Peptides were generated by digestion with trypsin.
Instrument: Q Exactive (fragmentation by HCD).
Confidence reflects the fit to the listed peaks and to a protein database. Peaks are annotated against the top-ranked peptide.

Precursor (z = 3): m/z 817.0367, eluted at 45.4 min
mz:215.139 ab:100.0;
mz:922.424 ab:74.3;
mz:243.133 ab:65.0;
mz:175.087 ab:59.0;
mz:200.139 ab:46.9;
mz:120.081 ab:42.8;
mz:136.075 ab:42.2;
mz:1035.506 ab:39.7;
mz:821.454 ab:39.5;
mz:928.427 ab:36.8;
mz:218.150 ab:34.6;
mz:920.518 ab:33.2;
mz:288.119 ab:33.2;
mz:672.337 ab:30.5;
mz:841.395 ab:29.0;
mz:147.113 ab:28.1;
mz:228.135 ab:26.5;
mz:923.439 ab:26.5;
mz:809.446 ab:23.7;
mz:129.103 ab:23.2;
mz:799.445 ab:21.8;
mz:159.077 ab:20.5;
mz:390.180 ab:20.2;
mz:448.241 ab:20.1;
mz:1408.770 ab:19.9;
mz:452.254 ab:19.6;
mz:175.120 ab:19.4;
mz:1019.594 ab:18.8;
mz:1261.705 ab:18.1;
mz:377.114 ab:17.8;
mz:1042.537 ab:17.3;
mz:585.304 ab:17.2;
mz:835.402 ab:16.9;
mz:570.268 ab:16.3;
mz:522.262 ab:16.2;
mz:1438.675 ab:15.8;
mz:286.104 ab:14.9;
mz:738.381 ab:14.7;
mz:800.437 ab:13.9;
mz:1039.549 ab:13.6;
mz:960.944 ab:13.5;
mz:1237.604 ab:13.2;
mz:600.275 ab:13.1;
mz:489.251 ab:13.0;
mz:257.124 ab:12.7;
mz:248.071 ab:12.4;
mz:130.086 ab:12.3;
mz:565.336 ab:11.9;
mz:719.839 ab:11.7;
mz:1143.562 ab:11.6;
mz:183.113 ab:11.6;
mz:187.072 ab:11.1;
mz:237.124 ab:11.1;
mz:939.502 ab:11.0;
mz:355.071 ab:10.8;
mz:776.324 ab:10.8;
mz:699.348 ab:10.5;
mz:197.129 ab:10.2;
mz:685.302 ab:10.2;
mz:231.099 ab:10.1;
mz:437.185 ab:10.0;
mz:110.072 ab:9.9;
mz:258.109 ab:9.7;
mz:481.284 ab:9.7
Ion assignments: [(147.113, "y1 +K"), (218.150, "y2 +A"), (448.241, "y4 +TE"), (585.304, "y5 +H"), (672.337, "y6 +S"), (835.402, "y7 +Y"), (922.424, "y8 +S"), (1035.506, "y9 +I"), (1237.604, "y10 +W(+15.99)"), (1438.675, "y12 +SN"), (719.839, "y12²⁺"), (243.133, "b2 +LE"), (129.103, "y1-H2O"), (130.086, "y1-NH3"), (200.139, "y2-H2O"), (215.139, "a2"), (288.119, "int. ETG"), (110.072, "immonium H"), (120.081, "immonium F"), (136.075, "immonium Y")]
Likeliest peptide: LETGEYNGFSNW(+15.99)ISYSHTEAK, probability 45%; LETGEYNGFSNW(+15.99)LSYSHTEAK, probability 45%
The I/L forms fit the peaks equally well.